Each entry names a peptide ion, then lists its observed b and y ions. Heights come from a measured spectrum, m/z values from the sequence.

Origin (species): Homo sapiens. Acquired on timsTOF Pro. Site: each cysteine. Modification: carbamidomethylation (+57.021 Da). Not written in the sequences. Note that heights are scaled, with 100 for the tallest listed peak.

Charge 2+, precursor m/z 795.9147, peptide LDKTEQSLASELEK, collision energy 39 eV
```text
789.435 (I=100) "y7"
1004.526 (I=94) "y9"
915.478 (I=80) "b8"
876.467 (I=60) "y8"
715.362 (I=26) "b6"
```

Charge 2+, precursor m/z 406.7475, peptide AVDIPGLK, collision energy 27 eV
```text
414.271 (I=100) "y4"
260.197 (I=65) "y2"
317.218 (I=57) "y3"
741.451 (I=48) "y7"
527.355 (I=33) "y5"
642.382 (I=33) "y6"
286.140 (I=31) "b3"
```

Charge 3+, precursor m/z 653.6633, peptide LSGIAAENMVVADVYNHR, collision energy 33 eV
```text
973.485 (I=100) "y8"
874.417 (I=97) "y7"
803.379 (I=76) "y6"
426.221 (I=74) "y3"
1317.637 (I=66) "y11"
589.284 (I=63) "y4"
513.303 (I=59) "b6"
759.362 (I=58) "y13^2+"
1072.553 (I=51) "y9"
851.422 (I=45) "y15^2+"
723.843 (I=44) "y12^2+"
1203.594 (I=41) "y10"
756.389 (I=36) "b8"
688.353 (I=32) "y5"
602.301 (I=27) "y10^2+"
312.178 (I=25) "y2"
794.880 (I=18) "y14^2+"
```

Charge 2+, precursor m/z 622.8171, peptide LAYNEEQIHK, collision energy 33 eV
```text
654.357 (I=100) "y5"
783.400 (I=78) "y6"
897.442 (I=77) "y7"
961.463 (I=52) "b8"
1060.506 (I=49) "y8"
1131.543 (I=38) "y9"
```

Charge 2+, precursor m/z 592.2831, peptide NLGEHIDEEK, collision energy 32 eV
```text
779.368 (I=100) "b7"
956.432 (I=76) "y8"
414.198 (I=70) "b4"
405.198 (I=64) "y3"
520.225 (I=50) "y4"
770.368 (I=49) "y6"
633.309 (I=48) "y5"
908.411 (I=43) "b8"
899.411 (I=23) "y7"
```

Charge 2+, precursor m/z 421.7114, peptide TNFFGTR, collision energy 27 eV
```text
627.325 (I=100) "y5"
480.257 (I=94) "y4"
333.188 (I=63) "y3"
741.368 (I=53) "y6"
216.098 (I=26) "b2"
363.166 (I=20) "b3"
```

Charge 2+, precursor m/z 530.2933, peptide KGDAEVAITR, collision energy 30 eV
```text
931.484 (I=100) "y9"
559.356 (I=80) "y5"
688.399 (I=62) "y6"
301.151 (I=51) "b3"
759.436 (I=49) "y7"
600.299 (I=38) "b6"
671.336 (I=32) "b7"
460.288 (I=27) "y4"
501.230 (I=26) "b5"
389.251 (I=24) "y3"
874.463 (I=22) "y8"
372.188 (I=3) "b4"
```

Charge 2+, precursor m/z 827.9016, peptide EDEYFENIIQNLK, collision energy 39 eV
```text
971.552 (I=100) "y8"
728.466 (I=58) "y6"
537.183 (I=57) "b4"
615.382 (I=53) "y5"
842.509 (I=53) "y7"
245.077 (I=48) "b2"
1281.684 (I=42) "y10"
1410.726 (I=40) "y11"
374.240 (I=36) "y3"
502.298 (I=32) "y4"
684.251 (I=31) "b5"
1118.620 (I=29) "y9"
374.119 (I=25) "b3"
927.337 (I=22) "b7"
1281.563 (I=8) "b10"
1040.421 (I=4) "b8"
```

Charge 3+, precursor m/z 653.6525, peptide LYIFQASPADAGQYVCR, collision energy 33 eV
```text
968.425 (I=100) "y8"
335.150 (I=88) "y2"
434.218 (I=73) "y3"
568.761 (I=73) "y10^2+"
736.403 (I=54) "b6"
665.366 (I=48) "b5"
1039.463 (I=48) "y9"
537.307 (I=47) "b4"
725.340 (I=45) "y5"
853.398 (I=45) "y7"
782.361 (I=44) "y6"
1136.515 (I=43) "y10"
823.435 (I=40) "b7"
390.239 (I=40) "b3"
1106.552 (I=30) "b10"
597.281 (I=26) "y4"
991.525 (I=6) "b9"
```